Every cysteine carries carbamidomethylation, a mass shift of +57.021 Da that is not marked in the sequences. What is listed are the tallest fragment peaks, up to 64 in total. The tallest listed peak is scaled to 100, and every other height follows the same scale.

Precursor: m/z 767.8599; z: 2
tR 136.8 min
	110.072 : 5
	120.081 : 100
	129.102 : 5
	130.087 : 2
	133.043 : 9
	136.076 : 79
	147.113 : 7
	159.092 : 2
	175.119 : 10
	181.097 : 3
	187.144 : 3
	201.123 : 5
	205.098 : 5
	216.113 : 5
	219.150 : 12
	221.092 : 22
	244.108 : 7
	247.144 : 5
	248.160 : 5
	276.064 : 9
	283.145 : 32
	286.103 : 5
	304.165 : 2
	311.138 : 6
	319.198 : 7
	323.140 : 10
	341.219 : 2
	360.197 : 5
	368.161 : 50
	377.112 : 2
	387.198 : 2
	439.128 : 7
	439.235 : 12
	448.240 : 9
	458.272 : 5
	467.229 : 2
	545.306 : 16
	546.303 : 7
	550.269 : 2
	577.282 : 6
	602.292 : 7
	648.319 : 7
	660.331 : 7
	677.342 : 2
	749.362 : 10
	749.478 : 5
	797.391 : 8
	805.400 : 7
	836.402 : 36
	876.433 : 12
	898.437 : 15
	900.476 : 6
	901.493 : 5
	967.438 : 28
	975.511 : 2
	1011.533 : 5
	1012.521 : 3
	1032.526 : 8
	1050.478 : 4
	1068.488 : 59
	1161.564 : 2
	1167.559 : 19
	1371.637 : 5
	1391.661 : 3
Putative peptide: YGFVTMSTAEEATK 99%
Mods: none | Formula: C67H103N15O24S | Intensity explained: 67% | Protein match: Scaffold attachment factor B1 (SAFB, Q15424) | Residues: 449-462 | Taxon: Homo sapiens | Measured neutral mass: 1533.705 Da | Residues whose order the peaks leave open: none
Ion assignments: immonium F at 120.081 | immonium Y at 136.076 | y10 at 1068.488 | b3 at 368.161 | y8 at 836.402 | y9 at 967.438 | b2 at 221.092 | y11 at 1167.559 | internal FV-CO at 219.150 | a4 at 439.235 | y7 at 749.362 | y4 at 448.240 | y3 at 319.198 | y1 at 147.113 | y6 at 648.319 | y5 at 577.282 | internal FV at 247.144 | internal GF at 205.098 | y13 at 1371.637 | internal VT at 201.123 | y2 at 248.160 | y1-H2O at 129.102 | y10-H2O at 1050.478 | internal GFV at 304.165 | b5-H2O at 550.269 | y1-NH3 at 130.087 | b4 at 467.229

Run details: Origin (species): Homo sapiens. Experimental condition: strain: HEK293T; material: cells; method: Q Exactive, data-dependent MS/MS. The fragmentation method was HCD.